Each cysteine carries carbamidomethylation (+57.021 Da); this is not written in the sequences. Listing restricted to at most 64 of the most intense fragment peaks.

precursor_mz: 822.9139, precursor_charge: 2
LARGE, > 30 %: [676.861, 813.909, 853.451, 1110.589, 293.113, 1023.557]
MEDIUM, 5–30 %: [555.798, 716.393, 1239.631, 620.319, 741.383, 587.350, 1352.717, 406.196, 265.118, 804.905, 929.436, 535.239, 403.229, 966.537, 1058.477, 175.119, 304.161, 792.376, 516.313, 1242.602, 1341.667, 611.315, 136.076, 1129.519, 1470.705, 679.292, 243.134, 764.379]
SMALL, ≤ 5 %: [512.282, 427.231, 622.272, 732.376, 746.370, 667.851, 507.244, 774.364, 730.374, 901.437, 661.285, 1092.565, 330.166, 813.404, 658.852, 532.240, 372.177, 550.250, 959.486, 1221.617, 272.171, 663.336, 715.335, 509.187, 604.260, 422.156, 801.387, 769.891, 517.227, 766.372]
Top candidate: YELESGLHEALVER
Certainty: 99%
Modifications: none
Chemical formula: C72H113N19O25
Calculated monoisotopic mass: 1643.8155 Da
Precursor error: -1.4 ppm
Share of listed intensity explained: 94%
Neutral mass: 1643.813 Da
Ion assignments:
m/z 136.076: Y immonium
m/z 175.119: y1
m/z 243.134: internal EL
m/z 265.118: a2
m/z 293.113: b2
m/z 304.161: y2
m/z 330.166: internal LES
m/z 372.177: internal ELE
m/z 403.229: y3
m/z 406.196: b3
m/z 427.231: y7^2
m/z 507.244: a4
m/z 512.282: y9^2
m/z 516.313: y4
m/z 517.227: b4-H2O
m/z 535.239: b4
m/z 555.798: y10^2
m/z 587.350: y5
m/z 604.260: b5-H2O
m/z 611.315: y11-H2O^2
m/z 620.319: y11^2
m/z 622.272: b5
m/z 661.285: b6-H2O
m/z 667.851: y12-H2O^2
m/z 676.861: y12^2
m/z 679.292: b6
m/z 716.393: y6
m/z 732.376: y13-H2O^2
m/z 741.383: y13^2
m/z 764.379: a7
m/z 774.364: b7-H2O
m/z 792.376: b7
m/z 813.909: precursor-H2O^2
m/z 853.451: y7
m/z 901.437: a8
m/z 929.436: b8
m/z 966.537: y8
m/z 1023.557: y9
m/z 1058.477: b9
m/z 1110.589: y10
m/z 1129.519: b10
m/z 1221.617: y11-H2O
m/z 1239.631: y11
m/z 1242.602: b11
m/z 1341.667: b12
m/z 1352.717: y12
m/z 1470.705: b13

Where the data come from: Sample conditions: run type: standard. Precursors were fragmented using HCD. These are synthetic peptides, not a digest.